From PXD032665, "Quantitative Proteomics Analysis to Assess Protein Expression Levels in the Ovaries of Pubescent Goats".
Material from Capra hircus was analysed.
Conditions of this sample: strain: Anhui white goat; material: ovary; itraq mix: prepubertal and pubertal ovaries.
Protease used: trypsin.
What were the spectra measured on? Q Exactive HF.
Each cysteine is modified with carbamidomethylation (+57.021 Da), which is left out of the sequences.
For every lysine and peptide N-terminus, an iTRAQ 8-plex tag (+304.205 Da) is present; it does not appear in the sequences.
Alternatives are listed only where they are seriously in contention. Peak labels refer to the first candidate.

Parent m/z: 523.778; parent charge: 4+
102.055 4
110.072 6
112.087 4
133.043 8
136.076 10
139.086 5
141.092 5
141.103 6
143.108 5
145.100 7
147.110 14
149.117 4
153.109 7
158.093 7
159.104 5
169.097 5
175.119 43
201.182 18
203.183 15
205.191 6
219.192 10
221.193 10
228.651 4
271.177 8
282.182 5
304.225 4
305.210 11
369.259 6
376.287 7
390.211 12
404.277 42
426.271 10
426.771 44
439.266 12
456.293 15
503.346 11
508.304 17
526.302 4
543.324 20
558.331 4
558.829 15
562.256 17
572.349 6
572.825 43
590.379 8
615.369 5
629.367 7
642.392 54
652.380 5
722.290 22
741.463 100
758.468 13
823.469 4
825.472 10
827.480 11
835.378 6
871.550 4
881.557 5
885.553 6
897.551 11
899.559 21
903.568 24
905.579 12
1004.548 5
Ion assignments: 175.119 (y1); 390.211 (y3); 562.256 (y5); 722.290 (y6); 835.378 (y7); 369.259 (b1 2+); 426.771 (b2 2+); 508.304 (b3 2+); 572.825 (b4 2+); 629.367 (b5 2+); 158.093 (y1-NH3); 102.055 (immonium E); 112.087 (immonium R-NH3); 133.043 (immonium C(cam)); 136.076 (immonium Y); 305.210 (cleaved tag)
Candidate: KDYELLCGDNTR
P(correct): 0.99
Mods: only the fixed ones
Formula: C75[13C]14H146N24[15N]2O29S
Calculated mass: 2091.0880 Da
Backbone bonds with an ion: 9 of 11
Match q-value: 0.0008
Measured neutral mass: 2091.083 Da
Stretches of unproven order: G8-D9, N10-T11